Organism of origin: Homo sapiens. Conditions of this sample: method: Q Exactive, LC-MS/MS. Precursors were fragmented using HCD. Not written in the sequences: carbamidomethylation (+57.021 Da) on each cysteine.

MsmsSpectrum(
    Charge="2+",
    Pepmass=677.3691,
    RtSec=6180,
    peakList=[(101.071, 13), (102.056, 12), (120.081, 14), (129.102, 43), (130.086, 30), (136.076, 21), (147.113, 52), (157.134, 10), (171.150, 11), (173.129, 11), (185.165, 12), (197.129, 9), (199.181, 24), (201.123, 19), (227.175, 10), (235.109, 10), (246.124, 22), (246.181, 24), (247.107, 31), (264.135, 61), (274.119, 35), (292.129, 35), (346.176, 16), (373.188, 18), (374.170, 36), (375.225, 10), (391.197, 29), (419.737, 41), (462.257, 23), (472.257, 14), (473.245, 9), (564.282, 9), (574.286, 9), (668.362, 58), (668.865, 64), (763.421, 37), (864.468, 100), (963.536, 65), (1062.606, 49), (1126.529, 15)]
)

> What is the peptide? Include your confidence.
QYVVTSTISEVK, confident, 99%

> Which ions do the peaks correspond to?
{"864.468": "y8", "963.536": "y9", "668.865": "parent-H2O 2+ iso1", "264.135": "a2", "668.362": "parent-H2O 2+", "147.113": "y1", "1062.606": "y10", "129.102": "y1-H2O", "763.421": "y7", "374.170": "b3-NH3", "292.129": "b2", "274.119": "b2-H2O", "130.086": "y1-NH3", "391.197": "b3", "246.181": "y2", "462.257": "y4", "136.076": "imm Y", "201.123": "int. VT", "373.188": "b3-H2O", "472.257": "b4-H2O", "101.071": "a1", "102.056": "imm E", "173.129": "int. VT-CO", "375.225": "y3", "473.245": "b4-NH3", "574.286": "b5-NH3"}

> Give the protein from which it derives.
Dimethylglycine dehydrogenase, mitochondrial (DMGDH, Q9UI17), residues 271 to 282.

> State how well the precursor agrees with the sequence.
Referenced to the computed m/z of 677.3666, the error is +3.6 ppm.

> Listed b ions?
b2 and b3.